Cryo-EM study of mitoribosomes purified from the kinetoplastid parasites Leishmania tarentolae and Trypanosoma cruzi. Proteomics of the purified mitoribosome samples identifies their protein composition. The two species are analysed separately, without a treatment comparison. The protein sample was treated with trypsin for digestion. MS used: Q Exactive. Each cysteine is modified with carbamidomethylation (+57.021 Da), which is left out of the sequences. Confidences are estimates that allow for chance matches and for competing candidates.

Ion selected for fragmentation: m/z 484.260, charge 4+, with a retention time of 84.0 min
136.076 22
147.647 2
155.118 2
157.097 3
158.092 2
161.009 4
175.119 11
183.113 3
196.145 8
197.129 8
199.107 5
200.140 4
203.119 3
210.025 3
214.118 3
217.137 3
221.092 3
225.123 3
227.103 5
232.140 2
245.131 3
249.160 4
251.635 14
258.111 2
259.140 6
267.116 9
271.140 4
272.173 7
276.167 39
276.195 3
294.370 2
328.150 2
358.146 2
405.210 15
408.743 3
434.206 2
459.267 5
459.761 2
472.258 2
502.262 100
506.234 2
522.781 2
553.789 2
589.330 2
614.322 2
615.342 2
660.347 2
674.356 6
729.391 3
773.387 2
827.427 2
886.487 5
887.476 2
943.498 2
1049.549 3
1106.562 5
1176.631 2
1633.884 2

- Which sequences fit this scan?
  KKQEQMLYGVNIPETR
Est. probability: 0.99
Alternatives: n/a

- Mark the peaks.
  m/z 136.076: imm(Y)
m/z 157.097: int(GV)
m/z 158.092: y1-NH3
m/z 175.119: y1
m/z 199.107: int(PE-CO)
m/z 214.118: int(VN)
m/z 217.137: int(ML-CO)
m/z 221.092: int(YG)
m/z 227.103: int(PE)
m/z 245.131: int(ML)
m/z 251.635: y4^2
m/z 258.111: int(QE)
m/z 259.140: y2-NH3
m/z 271.140: int(GVN)
m/z 276.167: y2
m/z 328.150: int(PET)
m/z 405.210: y3
m/z 434.206: int(YGVN)
m/z 502.262: y4
m/z 553.789: b9^2
m/z 615.342: y5
m/z 660.347: b11^2
m/z 729.391: y6
m/z 773.387: b6
m/z 886.487: b7
m/z 1049.549: b8
m/z 1106.562: b9